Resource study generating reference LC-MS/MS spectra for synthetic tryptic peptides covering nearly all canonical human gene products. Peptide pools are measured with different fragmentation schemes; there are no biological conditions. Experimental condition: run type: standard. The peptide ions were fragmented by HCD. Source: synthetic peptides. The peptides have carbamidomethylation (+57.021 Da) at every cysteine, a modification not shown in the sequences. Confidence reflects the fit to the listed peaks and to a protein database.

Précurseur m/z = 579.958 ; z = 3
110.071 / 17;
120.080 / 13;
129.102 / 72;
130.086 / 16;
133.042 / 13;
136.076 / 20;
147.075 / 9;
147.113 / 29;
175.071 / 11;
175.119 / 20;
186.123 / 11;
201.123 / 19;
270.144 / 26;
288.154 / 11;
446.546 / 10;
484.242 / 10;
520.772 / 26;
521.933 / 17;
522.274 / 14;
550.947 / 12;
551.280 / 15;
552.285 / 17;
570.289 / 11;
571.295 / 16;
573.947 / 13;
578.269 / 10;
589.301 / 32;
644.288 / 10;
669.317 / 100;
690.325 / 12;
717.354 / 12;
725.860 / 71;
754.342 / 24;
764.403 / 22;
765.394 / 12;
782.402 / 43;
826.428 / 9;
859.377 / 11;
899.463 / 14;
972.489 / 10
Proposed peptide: SSLICHWRVHTGER [99%]
Formula: C74H116N26O21S; Calculated mass: 1736.8529 Da; Stretches of unproven order: W7-V9, H10-E13
Interpreted peaks:
y10^2	669.317
y11^2	725.860
y12^2	782.402
y9^2	589.301
b3-H2O	270.144
y8^2	520.772
y1	175.119
SL internal	201.123
immonium H	110.071
y12^3	521.933
y13^3 iso1	551.280
prec-H2O^3	573.947
immonium C(cam)	133.042
y13^3	550.947
b2	175.071
b3	288.154
b9^2	570.289
y11^3	484.242
a2	147.075